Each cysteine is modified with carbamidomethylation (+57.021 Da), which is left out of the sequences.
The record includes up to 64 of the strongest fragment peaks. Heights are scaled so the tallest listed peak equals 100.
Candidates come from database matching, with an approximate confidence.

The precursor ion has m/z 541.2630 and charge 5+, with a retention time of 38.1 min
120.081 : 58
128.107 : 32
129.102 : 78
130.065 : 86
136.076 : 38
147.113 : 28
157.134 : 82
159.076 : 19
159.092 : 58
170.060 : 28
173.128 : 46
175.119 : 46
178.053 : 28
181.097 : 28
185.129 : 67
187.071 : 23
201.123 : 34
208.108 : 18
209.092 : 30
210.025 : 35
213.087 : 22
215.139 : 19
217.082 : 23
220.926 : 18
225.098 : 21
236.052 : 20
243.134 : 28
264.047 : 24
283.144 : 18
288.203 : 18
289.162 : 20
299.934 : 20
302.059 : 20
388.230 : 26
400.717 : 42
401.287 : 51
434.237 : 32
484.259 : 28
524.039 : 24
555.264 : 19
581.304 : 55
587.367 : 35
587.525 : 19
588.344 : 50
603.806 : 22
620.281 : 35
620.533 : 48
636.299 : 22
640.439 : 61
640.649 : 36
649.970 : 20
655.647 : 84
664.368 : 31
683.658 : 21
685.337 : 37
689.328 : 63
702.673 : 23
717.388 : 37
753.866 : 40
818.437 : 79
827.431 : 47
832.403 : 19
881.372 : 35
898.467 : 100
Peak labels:
| m/z | ion |
|---|---|
| 175.119 | y1 +R |
| 288.203 | y2 +I |
| 401.287 | y3 +L |
| 587.367 | y4 +W |
| 484.259 | y8(2+) |
| 640.649 | y16(3+) |
| 683.658 | y17(3+) +E |
| 702.673 | y18(3+) +G |
| 208.108 | b2-18 |
| 209.092 | b2-17 |
| 636.299 | b6-18 |
| 159.092 | immonium W |
Top hit: QPLEEGEDEEKVSHQAGDHWLIR
How sure: strong
Mods: none; Molecular formula: C116H176N34O41; Monoisotopic mass: 2701.2732 Da; Backbone bonds with an ion: 8 of 22; From protein: Major vault protein (MVP, Q14764); Location: 338-360; Cleavage: one end was not made by the enzyme; Order not fixed by the main ion series: Q1-E5, D8-Q15, A16-H19

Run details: The sample was sourced from Homo sapiens. Single oocytes lysed in RapiGest, reduced with DTT, alkylated with iodoacetamide, digested with trypsin, desalted on StageTips; label-free LC-MS/MS on a Q Exactive HF. The sample: material: oocyte (single cell); time: metaphase II; treatment: in vivo maturation. Protease used: trypsin. Run on Q Exactive HF, fragmented with HCD.